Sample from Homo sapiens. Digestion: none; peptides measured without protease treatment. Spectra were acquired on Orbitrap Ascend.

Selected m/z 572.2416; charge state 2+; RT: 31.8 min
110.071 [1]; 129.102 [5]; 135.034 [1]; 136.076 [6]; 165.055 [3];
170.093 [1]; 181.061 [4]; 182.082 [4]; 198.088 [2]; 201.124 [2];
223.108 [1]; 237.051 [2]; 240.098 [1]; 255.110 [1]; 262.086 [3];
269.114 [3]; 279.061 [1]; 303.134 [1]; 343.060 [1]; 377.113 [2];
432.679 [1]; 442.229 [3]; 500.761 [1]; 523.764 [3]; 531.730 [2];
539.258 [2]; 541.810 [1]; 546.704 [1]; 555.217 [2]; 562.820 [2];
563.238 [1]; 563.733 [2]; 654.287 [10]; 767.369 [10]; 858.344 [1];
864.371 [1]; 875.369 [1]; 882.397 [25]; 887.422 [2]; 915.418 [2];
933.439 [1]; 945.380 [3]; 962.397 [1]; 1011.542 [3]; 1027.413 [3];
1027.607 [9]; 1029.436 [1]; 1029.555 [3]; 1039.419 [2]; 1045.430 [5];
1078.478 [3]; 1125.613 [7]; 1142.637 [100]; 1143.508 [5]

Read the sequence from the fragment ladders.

The precursor at m/z 572.2416 with charge 2+ has a neutral mass of 1142.469 Da.

Reading from the C-terminal end, the y series starts at water plus a proton (19.018):
y1 182.082: +163.064 = Y
y2 269.114: +87.032 = S
y4 539.258: +270.144 = possibly N + R (order not shown)
y5 654.287: +115.029 = D
y6 767.369: +113.082 = L/I
y7 882.397: +115.028 = D
y8 1029.436: +147.039 = M(+15.99)
From the end of the y ladder to the whole peptide (MH+): 114.04 = N

b series from the N-terminal end, starting value H+ (1.007):
b2 262.086: +261.079 = possibly M(+15.99) + N (order not shown)
b3 377.113: +115.027 = D
b ion 875.369: +498.256 = a stretch that the mass alone does not identify
b ion 962.397: +87.028 = S
Beyond the last b ion, up to the whole peptide (MH+, less water): 163.07 = Y

What the steps support is NM[Oxidation]DLD[270.144 Da]SY; they leave the rest open. L = Leu or Ile.

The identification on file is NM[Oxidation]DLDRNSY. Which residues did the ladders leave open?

270.144: RN, 270.144 by calculation
Whole peptide: calculated 1142.466 Da, measured 1142.469.

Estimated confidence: 99%
Peak labels: 136.076 = imm(Y), 182.082 = y1, 198.088 = b2-CH4SO, 262.086 = b2, 269.114 = y2, 377.113 = b3, 539.258 = y4, 563.238 = precursor-H2O^2+, 563.733 = precursor-NH3^2+, 654.287 = y5, 767.369 = y6, 858.344 = b7-NH3, 875.369 = b7, 882.397 = y7, 945.380 = b8-NH3, 962.397 = b8, 1029.436 = y8